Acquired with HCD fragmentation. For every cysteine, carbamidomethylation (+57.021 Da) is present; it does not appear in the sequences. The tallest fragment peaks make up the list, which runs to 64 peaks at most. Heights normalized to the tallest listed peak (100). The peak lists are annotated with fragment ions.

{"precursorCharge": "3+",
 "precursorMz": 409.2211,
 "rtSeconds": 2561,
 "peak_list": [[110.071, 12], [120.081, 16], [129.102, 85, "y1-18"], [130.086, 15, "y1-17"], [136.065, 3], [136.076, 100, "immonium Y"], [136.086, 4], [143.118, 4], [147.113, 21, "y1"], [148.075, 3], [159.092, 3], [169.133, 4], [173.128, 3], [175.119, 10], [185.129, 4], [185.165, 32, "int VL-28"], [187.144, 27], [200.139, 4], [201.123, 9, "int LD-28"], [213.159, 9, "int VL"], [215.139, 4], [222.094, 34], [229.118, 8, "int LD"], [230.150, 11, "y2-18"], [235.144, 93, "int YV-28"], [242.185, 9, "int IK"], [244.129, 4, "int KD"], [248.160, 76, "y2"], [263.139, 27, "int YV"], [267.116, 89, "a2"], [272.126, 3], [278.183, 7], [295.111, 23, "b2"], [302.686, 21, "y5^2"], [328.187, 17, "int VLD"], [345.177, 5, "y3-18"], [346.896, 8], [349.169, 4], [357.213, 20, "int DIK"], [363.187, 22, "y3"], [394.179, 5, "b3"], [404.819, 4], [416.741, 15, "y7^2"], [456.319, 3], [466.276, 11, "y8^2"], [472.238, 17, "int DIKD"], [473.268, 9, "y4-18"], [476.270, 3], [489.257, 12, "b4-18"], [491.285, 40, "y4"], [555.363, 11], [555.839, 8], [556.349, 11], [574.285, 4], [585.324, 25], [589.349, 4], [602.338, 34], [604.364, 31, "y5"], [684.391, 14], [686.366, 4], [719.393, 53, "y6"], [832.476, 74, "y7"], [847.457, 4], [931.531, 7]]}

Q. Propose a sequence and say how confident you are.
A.
  MYVLDIKDTK 99%